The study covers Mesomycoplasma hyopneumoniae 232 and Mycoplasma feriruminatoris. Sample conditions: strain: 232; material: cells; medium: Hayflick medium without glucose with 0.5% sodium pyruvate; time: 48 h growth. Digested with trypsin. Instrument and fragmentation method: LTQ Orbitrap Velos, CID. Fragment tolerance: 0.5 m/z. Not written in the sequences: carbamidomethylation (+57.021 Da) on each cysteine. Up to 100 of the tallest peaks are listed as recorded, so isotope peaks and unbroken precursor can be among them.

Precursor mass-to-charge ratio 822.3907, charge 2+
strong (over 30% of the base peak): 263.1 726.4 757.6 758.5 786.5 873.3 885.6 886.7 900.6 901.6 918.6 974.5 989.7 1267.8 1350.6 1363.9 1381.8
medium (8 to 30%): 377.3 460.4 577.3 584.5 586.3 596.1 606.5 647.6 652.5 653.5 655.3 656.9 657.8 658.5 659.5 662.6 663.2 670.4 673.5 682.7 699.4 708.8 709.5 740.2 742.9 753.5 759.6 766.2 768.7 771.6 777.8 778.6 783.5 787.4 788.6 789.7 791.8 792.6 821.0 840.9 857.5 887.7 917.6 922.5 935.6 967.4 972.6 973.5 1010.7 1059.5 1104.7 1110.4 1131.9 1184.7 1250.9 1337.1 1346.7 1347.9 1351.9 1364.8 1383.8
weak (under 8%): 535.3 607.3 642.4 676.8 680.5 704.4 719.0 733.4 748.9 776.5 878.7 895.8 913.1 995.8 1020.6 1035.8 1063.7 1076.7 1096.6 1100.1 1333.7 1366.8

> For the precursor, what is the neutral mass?
1642.767 Da [(m/z − 1.00728) × 2].

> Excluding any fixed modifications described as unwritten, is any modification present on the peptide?
No modifications to list.

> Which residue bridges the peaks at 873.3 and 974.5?
They sit 101.2 apart, and that matches threonine (T) (residue mass 101.0).

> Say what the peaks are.
263.1 [y2], 377.3 [y3], 460.4 [b4], 642.4 [a6], 652.5 [b6-18], 655.3 [y5], 670.4 [b6], 726.4 [y6], 753.5 [b7-18], 771.6 [b7], 873.3 [y7], 900.6 [b8-18], 901.6 [b8-17], 918.6 [b8], 972.6 [b9-17], 973.5 [b9-17 isotope], 974.5 [y8], 989.7 [b9], 1076.7 [a10], 1104.7 [b10], 1184.7 [y10], 1267.8 [b11], 1381.8 [b12]

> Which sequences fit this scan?
* LMNTPITFADYNPF [99%]

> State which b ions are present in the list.
b4, b6, b7, b8, b9, b10, b11 and b12.